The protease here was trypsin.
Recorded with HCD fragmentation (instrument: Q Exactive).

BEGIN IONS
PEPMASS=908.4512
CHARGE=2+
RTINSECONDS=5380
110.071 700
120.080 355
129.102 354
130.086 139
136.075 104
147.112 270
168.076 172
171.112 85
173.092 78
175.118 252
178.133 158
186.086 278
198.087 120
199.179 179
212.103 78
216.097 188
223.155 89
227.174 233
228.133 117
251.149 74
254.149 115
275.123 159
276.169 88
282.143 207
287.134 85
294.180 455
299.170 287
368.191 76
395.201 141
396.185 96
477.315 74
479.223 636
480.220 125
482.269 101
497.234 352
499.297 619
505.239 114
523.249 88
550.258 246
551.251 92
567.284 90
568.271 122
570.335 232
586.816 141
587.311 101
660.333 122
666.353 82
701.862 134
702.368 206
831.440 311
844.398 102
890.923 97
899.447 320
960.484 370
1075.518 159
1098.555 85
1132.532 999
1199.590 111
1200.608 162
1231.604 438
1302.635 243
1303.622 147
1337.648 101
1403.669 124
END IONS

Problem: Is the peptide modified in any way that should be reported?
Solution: No, none.

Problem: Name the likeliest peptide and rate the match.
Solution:
  QGLNTAVGDEGGFAPNLR - secure, 99%

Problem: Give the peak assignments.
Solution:
m/z 120.080: immonium F
m/z 168.076: b2-H2O
m/z 171.112: int GL
m/z 173.092: int TA
m/z 175.118: y1
m/z 186.086: b2
m/z 198.087: int NT-H2O
m/z 212.103: int PN
m/z 216.097: int NT
m/z 228.133: int LN
m/z 282.143: b3-NH3
m/z 287.134: int NTA
m/z 299.170: b3
m/z 395.201: b4-H2O
m/z 396.185: b4-NH3
m/z 482.269: y4-NH3
m/z 497.234: b5-NH3
m/z 499.297: y4
m/z 567.284: b6-H2O
m/z 568.271: b6-NH3
m/z 570.335: y5
m/z 666.353: b7-H2O
m/z 831.440: y8
m/z 899.447: p-H2O++
m/z 960.484: y9
m/z 1075.518: y10
m/z 1132.532: y11
m/z 1231.604: y12
m/z 1302.635: y13
m/z 1403.669: y14

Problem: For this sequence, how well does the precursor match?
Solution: The mass error is -1.8 ppm, as the calculated m/z is 908.4528.